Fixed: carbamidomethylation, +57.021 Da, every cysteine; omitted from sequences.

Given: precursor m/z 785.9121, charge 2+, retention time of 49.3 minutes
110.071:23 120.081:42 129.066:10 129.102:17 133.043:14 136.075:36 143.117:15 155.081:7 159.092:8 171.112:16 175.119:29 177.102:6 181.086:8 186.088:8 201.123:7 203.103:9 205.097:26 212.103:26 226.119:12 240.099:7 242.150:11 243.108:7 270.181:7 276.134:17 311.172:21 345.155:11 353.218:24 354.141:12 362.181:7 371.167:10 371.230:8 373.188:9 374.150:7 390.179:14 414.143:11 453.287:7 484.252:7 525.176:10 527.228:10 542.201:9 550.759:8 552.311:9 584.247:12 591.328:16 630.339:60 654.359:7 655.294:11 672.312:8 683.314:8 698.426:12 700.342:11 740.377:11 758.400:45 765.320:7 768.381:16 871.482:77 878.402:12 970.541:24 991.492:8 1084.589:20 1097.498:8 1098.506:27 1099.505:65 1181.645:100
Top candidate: FGANPNVIQPMNIR (prob. 99%)
Formula: C69H111N21O19S
Monoisotopic mass: 1569.8086 Da
Intensity explained: 55%
Bond coverage: 9 of 13
Fragment annotation: 120.081 immonium F | 129.066 int(GA) | 175.119 y1 | 177.102 a2 | 186.088 int(AN) | 205.097 b2 | 212.103 int(NP) | 226.119 int(QP) | 242.150 int(IQ) | 243.108 int(GAN) | 276.134 b3 | 311.172 int(PNV) | 362.181 a4 | 390.179 b4 | 552.311 int(PNVIQ) | 584.247 b6-17 | 591.328 y10(2+) | 630.339 y5 | 683.314 b7-17 | 700.342 b7 | 758.400 y6 | 871.482 y7 | 970.541 y8 | 1084.589 y9 | 1181.645 y10

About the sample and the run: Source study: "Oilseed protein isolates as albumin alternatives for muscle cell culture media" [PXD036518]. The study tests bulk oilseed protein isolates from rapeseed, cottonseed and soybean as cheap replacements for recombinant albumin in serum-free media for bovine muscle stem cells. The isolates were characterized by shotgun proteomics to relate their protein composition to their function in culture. The sample: organism: Brassica napus; material: rapeseed protein isolate; extract: alkaline extraction, acid precipitation, soluble at pH 7.2, ultrafiltration 3 kDa. Proteins were digested with trypsin. Mass spectrometer Orbitrap Exploris 480, fragmentation HCD.